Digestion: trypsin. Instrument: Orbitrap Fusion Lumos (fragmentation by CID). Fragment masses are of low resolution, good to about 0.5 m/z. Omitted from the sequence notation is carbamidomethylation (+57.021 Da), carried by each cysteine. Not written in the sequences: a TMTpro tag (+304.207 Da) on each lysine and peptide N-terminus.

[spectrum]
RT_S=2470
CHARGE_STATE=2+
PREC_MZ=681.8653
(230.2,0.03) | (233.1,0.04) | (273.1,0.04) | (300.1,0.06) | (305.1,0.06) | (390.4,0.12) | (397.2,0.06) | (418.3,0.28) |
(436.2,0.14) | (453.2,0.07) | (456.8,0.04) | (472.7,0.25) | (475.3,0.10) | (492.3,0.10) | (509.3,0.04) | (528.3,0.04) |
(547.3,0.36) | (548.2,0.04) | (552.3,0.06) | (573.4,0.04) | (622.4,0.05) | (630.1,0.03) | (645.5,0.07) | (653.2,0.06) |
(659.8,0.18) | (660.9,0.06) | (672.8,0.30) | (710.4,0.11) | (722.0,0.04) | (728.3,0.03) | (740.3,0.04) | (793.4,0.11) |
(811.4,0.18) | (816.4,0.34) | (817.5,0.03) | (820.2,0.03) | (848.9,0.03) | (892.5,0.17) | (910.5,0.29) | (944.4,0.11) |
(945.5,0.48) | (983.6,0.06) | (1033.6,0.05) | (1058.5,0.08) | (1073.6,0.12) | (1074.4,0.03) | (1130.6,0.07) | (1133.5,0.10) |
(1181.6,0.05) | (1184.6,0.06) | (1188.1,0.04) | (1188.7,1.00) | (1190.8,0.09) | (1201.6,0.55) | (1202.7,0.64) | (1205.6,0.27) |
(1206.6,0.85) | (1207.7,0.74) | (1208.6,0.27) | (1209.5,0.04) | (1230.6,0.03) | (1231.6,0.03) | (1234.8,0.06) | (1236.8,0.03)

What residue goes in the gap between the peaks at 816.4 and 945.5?
Observed 129.1, residue mass 129.0, matched to glutamate (E).

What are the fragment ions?
453.2 [y3 +YDR], 552.3 [y4 +V], 653.2 [y5 +T], 816.4 [y6 +Y], 945.5 [y7 +E], 418.3 [b1 +I], 547.3 [b2 +E], 710.4 [b3 +Y], 811.4 [b4 +T], 910.5 [b5 +V], 1073.6 [b6 +Y], 1188.7 [b7 +D], 273.1 [y2-NH3], 436.2 [y3-NH3], 793.4 [b4-H2O], 892.5 [b5-H2O], 390.4 [a1], 672.8 [parent-H2O++], 548.2 [b2 isotope], 817.5 [y6 isotope], 1074.4 [b6 isotope]

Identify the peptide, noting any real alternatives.
- IEYTVYDR - confident, 99%

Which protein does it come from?
Sushi-repeat-containing protein SRPX (Srpx, Q9R0M3), residues 237 to 244.